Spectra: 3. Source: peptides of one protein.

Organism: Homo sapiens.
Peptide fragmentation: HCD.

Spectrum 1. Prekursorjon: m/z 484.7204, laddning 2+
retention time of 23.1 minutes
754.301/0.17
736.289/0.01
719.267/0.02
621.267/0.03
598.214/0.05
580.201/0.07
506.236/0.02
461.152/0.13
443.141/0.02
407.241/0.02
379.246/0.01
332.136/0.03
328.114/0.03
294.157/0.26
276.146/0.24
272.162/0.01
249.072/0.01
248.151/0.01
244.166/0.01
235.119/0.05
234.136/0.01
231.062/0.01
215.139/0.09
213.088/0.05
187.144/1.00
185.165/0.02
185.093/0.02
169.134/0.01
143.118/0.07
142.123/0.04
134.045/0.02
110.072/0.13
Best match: TLGVHPDDD 0.99
Fragment annotation: 134.045: y1 +D, 249.072: y2 +D, 461.152: y4 +PD, 598.214: y5 +H, 754.301: y7 +GV, 215.139: b2 +TL, 272.162: b3 +G, 231.062: y2-18, 443.141: y4-18, 580.201: y5-18, 736.289: y7-18, 187.144: a2, 244.166: a3, 185.093: internal-PD-28, 213.088: internal-PD, 235.119: internal-HP, 294.157: internal-GVH, 328.114: internal-PDD, 407.241: internal-LGVH, 110.072: immonium H

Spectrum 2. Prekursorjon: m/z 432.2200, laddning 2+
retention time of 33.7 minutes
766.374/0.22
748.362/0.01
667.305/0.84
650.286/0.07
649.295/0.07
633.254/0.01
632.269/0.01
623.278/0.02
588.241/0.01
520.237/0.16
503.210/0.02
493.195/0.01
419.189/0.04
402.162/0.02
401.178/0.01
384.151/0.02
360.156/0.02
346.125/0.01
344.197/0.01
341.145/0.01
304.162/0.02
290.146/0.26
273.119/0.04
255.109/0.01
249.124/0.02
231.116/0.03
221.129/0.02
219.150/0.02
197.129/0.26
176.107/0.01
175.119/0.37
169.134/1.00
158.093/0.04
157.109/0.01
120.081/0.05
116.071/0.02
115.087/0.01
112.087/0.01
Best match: PVFTEDR 0.90
Fragment annotation: 175.119: y1 +R, 290.146: y2 +D, 419.189: y3 +E, 520.237: y4 +T, 667.305: y5 +F, 766.374: y6 +V, 197.129: b2 +PV, 344.197: b3 +F, 157.109: y1-18, 158.093: y1-17, 273.119: y2-17, 401.178: y3-18, 402.162: y3-17, 503.210: y4-17, 649.295: y5-18, 748.362: y6-18, 169.134: a2, 221.129: internal-FT-28, 249.124: internal-FT, 346.125: internal-TED, 493.195: internal-FTED, 112.087: immonium R-17, 120.081: immonium F

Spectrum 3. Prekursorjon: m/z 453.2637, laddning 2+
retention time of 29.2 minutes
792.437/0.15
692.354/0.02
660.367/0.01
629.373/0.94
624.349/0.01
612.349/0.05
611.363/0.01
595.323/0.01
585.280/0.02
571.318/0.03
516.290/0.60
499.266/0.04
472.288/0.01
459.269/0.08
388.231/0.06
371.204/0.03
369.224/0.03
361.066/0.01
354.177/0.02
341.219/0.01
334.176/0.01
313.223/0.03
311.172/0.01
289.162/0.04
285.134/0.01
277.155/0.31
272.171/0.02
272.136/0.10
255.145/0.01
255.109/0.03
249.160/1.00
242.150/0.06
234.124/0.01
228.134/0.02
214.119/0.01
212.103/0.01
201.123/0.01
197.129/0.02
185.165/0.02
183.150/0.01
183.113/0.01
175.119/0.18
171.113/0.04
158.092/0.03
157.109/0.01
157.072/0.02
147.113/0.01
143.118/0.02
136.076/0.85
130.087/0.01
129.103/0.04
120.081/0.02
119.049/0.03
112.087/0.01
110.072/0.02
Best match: IYLGAVNR 0.99
Fragment annotation: 175.119: y1 +R, 289.162: y2 +N, 388.231: y3 +V, 459.269: y4 +A, 516.290: y5 +G, 629.373: y6 +L, 792.437: y7 +Y, 277.155: b2 +IY, 157.109: y1-18, 158.092: y1-17, 272.136: y2-17, 371.204: y3-17, 499.266: y5-17, 612.349: y6-17, 249.160: a2, 143.118: internal-LG-28, 171.113: internal-LG, 214.119: internal-VN, 228.134: internal-GAV, 242.150: internal-LGA, 334.176: internal-YLG, 341.219: internal-LGAV, 112.087: immonium R-17, 136.076: immonium Y

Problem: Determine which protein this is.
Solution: Plexin-A4 (PLXNA4, Q9HCM2).